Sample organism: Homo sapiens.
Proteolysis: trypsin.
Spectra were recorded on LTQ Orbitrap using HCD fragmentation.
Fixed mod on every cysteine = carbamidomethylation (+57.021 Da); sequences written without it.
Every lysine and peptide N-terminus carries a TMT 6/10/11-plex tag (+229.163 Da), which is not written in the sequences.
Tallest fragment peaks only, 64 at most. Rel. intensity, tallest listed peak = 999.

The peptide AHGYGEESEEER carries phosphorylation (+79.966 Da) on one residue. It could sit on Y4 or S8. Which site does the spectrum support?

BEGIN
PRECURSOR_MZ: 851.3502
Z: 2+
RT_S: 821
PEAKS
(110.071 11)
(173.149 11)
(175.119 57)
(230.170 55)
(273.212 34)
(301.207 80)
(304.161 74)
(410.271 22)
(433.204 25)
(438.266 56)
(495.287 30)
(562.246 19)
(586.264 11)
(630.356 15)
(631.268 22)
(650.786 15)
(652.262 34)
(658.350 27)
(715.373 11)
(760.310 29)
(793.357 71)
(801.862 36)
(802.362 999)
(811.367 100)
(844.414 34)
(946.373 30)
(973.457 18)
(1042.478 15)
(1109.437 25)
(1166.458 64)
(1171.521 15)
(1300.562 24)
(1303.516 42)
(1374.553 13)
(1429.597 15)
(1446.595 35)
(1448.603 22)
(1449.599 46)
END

The signal assigned to b4 at 658.350, b6 at 844.414 and b7 at 973.457 is compatible with S8 and not with Y4. The modification is located at S8, i.e. AHGYGEES[+79.9663]EEER.

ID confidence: firm
Identified fragments: 802.362 (precursor-H3PO4++), 301.207 (b1), 304.161 (y2), 1166.458 (y10-H3PO4), 175.119 (y1), 438.266 (b2), 230.170 (whole tag), 1303.516 (y11-H3PO4), 844.414 (b6), 652.262 (y11-H3PO4++), 273.212 (a1), 946.373 (y8-H3PO4), 495.287 (b3), 760.310 (y6-H3PO4), 658.350 (b4), 1109.437 (y9-H3PO4), 433.204 (y3), 1300.562 (b10-H3PO4), 631.268 (y5-H3PO4), 410.271 (a2), 562.246 (y4), 973.457 (b7), 650.786 (b10-H3PO4++), 630.356 (a4), 1042.478 (b8-H3PO4), 1429.597 (b11-H3PO4), 1171.521 (b9-H3PO4), 110.071 (Imm-H), 586.264 (b9-H3PO4++), 715.373 (b5)